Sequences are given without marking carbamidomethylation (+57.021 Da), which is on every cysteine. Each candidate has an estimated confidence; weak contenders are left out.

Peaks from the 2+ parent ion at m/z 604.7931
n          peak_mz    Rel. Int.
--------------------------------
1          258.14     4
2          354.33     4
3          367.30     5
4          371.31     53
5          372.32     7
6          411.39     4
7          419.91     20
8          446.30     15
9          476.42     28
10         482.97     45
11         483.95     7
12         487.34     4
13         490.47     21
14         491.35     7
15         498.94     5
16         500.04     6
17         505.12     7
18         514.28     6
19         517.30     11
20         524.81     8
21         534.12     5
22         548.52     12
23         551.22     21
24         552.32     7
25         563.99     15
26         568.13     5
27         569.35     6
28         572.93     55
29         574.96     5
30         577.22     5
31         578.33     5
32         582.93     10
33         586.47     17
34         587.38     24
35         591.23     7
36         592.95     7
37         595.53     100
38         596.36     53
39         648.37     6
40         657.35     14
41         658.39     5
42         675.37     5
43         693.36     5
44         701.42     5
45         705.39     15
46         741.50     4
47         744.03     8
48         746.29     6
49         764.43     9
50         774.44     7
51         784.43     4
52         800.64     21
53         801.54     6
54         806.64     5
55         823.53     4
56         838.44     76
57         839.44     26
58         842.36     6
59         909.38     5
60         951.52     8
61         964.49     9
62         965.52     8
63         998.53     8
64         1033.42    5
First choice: CPLPQVM[+15.9949]YGK 0.99
Theoretical neutral mass: 1207.5730 Da
Matched intensity: 38%
Bonds covered: 5 of 9
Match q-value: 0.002
Measured neutral mass: 1207.572 Da
Order not shown by the fragments: C1-P2, Q5-V6, Y8-K10
Fragment ions: 595.53 -> precursor-H2O^2+, 838.44 -> y7, 371.31 -> b3, 476.42 -> y8^2+, 839.44 -> y7 13C, 419.91 -> y7^2+, 951.52 -> y8, 372.32 -> b3 13C, 514.28 -> y4, 842.36 -> b7, 578.33 -> b5-H2O, 367.30 -> y3, 258.14 -> b2, 741.50 -> y6

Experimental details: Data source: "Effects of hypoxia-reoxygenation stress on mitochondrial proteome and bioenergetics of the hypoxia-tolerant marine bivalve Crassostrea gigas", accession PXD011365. The sample was obtained from Magallana gigas. Sample conditions: material: gill mitochondria; extract: phosphoprotein-enriched mitochondrial proteins. The digesting enzyme was trypsin. MS2 fragmentation method: CID. Expect fragment mass errors of up to 0.5 m/z.